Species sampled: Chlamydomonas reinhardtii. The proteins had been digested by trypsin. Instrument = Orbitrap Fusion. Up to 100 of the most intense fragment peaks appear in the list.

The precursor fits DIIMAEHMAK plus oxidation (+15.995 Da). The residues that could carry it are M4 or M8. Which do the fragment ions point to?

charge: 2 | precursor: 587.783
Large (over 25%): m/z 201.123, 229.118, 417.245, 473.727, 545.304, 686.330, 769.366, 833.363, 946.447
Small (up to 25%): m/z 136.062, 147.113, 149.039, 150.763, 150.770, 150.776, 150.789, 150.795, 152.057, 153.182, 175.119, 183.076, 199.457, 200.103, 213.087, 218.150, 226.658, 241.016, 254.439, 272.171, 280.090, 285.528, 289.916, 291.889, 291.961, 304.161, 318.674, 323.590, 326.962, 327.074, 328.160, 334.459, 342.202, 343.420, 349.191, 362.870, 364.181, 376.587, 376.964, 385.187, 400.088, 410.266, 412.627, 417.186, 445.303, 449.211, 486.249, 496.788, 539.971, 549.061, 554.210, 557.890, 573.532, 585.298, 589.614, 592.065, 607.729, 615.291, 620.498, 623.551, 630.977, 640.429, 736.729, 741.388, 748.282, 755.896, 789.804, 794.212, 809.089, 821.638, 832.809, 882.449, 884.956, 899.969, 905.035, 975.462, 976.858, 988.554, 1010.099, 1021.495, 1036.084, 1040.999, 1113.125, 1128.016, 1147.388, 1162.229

site: M4 | peptide: DIIM(ox)AEHMAK. M4 fits y4 at 486.249, y5 at 615.291 and y6 at 686.330; the alternative, M8, fails to.

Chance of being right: 99%
Marked peaks: [(147.113, "y1"), (201.123, "a2"), (218.150, "y2"), (229.118, "b2"), (342.202, "b3"), (349.191, "y3"), (385.187, "y7-64^2"), (417.186, "y7^2"), (473.727, "y8^2"), (486.249, "y4"), (615.291, "y5"), (686.330, "y6"), (769.366, "y7-64"), (833.363, "y7"), (882.449, "y8-64"), (946.447, "y8")]